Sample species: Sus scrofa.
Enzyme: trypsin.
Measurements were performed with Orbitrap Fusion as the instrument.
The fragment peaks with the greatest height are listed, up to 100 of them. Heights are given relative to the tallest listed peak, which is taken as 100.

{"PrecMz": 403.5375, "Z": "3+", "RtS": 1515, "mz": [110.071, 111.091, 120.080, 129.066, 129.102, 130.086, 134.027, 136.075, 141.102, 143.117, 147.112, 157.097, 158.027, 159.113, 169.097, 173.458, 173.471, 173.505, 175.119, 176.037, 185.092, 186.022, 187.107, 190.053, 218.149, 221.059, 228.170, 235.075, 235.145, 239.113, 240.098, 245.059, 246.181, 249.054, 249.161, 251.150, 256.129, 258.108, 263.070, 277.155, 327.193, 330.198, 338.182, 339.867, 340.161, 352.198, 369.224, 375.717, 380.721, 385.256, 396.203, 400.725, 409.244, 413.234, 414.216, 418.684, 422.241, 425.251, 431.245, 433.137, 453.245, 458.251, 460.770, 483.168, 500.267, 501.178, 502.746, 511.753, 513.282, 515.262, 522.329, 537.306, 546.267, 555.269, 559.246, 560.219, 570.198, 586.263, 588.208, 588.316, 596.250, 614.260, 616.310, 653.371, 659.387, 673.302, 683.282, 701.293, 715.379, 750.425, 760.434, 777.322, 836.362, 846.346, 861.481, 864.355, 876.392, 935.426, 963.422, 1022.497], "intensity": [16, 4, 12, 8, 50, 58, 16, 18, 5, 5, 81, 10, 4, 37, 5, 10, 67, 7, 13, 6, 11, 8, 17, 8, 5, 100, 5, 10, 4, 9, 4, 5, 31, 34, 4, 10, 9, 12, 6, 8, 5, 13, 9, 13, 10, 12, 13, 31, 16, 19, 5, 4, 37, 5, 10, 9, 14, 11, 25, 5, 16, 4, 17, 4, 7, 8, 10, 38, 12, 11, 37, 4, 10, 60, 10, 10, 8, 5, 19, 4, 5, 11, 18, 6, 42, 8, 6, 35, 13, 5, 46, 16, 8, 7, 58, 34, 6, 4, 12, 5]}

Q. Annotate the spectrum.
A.
- y(1), 147.11
- y(2), 246.18
- y(3), 409.24
- y(4), 522.33
- y(5), 659.39
- y(5)++, 330.20
- y(6), 760.43
- y(6)++, 380.72
- y(7), 861.48
- y(7)++, 431.25
- y(8), 1022.50
- y(8)++, 511.75
- y(9)++, 555.27
- b(2), 187.11
- b(8), 963.42
- y(1)-H2O, 129.10
- y(1)-NH3, 130.09
- y(2)-H2O, 228.17
- y(7)-H2O++, 422.24
- y(8)-H2O++, 502.75
- y(9)-H2O++, 546.27
- b(2)-H2O, 169.10
- a(2), 159.11
- a(8), 935.43
- internal SC(cm)-CO, 221.06
- internal C(cm)T-CO, 235.08
- internal TH, 239.11
- internal C(cm)T-H2O, 245.06
- internal SC(cm), 249.05
- internal LY-CO, 249.16
- internal HL, 251.15
- internal C(cm)T, 263.07
- internal LY, 277.16
- internal TTH, 340.16
- internal THL, 352.20
- internal HLY, 414.22
- internal TTHL, 453.25
- internal C(cm)TTH, 501.18
- internal HLYV, 513.28
- internal THLY, 515.26
- Imm-H, 110.07
- Imm-Y, 136.08

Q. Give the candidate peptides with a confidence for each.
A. VSC(cm)TTHLYVK (secure, 99%)

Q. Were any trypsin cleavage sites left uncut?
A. Count: 0.